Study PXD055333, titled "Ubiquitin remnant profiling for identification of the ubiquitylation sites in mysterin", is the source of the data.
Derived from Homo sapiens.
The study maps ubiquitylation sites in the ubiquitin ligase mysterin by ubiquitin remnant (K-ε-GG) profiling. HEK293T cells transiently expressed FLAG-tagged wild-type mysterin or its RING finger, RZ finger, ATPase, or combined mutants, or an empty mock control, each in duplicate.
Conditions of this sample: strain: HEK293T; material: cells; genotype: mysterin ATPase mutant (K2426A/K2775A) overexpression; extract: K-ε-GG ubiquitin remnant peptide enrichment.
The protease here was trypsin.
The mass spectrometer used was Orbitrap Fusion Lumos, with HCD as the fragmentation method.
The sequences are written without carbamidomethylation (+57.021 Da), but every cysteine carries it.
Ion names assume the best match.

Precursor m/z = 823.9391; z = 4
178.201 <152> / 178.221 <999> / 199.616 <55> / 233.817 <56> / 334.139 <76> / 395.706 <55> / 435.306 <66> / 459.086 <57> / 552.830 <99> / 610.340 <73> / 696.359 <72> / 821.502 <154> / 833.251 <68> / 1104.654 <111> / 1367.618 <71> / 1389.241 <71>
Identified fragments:
y7 821.502
y10 1104.654
y10(2+) 552.830
y11(2+) 610.340
y13(2+) 696.359
b3 334.139
Call: FADALGLELAQVK(gg)VFNAGDDPSVPLHVLSR, 60%
Measured neutral mass: 3291.727 Da